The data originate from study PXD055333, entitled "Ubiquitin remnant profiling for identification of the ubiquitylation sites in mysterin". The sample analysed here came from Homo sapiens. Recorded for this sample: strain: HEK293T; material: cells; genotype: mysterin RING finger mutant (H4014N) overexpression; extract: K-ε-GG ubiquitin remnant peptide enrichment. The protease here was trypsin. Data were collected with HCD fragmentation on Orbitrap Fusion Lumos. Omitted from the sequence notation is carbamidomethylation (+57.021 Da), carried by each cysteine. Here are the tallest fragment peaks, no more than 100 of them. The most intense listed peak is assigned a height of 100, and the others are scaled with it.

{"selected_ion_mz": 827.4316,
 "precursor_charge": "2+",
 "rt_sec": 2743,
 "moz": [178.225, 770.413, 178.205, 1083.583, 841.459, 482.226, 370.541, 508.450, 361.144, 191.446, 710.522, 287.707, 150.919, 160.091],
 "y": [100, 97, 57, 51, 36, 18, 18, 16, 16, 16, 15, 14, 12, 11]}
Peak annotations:
482.23: b4-H2O
770.41: y7
841.46: y8
1083.58: y9
Peptide call: EIQEAK(+114.04)APSPSINR, uncertain, 60% or something else, uncertain, 40%